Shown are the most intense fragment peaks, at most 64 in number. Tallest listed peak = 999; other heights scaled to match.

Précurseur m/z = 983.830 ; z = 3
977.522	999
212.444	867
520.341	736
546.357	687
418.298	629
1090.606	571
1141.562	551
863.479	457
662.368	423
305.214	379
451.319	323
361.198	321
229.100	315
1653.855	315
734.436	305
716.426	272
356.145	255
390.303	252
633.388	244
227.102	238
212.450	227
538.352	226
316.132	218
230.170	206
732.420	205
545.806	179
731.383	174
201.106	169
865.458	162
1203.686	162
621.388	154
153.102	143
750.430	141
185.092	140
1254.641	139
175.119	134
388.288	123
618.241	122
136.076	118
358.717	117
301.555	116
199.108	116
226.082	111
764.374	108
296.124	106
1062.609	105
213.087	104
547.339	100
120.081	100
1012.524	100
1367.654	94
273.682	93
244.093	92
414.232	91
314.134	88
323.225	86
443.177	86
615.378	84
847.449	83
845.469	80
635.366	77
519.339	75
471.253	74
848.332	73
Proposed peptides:
1. [+304.2071]-LQSTENLLPMSPEEFDEM[+15.9949]SK[+304.2071] (favoured)
2. [+304.2071]-LQSTENLLPM[+15.9949]SPEEFDEMSK[+304.2071] (outside chance)
The peaks do not settle the modification site.
Observed mass: 2948.468 Da
Ions assigned for the first candidate: y1 = 451.319; y2 = 538.352; b1 = 418.298; b2 = 546.357; b3 = 633.388; b4 = 734.436; b5 = 863.479; b6 = 977.522; b7 = 1090.606; b8 = 1203.686; y2-18 = 520.341; y3-64 = 621.388; y4-64 = 750.430; y5-64 = 865.458; y6-64 = 1012.524; y7-64 = 1141.562; b3-18 = 615.378; b4-18 = 716.426; b5-18 = 845.469; a1 = 390.303; a7 = 1062.609; int SP = 185.092; int PE-28 = 199.108; int PM-28 = 201.106; int EN-18 = 226.082; int PE = 227.102; int PM = 229.100; int EN = 244.093; int SPE-18 = 296.124; int SPE = 314.134; int PMS = 316.132; int PEE = 356.145; int SPEE = 443.177; int PEEFD = 618.241; imm F = 120.081; tag ion = 305.214

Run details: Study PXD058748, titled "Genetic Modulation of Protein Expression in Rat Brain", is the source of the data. Species of origin: Rattus norvegicus. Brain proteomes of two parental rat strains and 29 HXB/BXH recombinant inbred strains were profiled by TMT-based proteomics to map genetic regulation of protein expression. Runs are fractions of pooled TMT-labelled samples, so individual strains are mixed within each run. Sample conditions: material: whole brain. The proteins had been digested by trypsin. Setup: Orbitrap Fusion, HCD.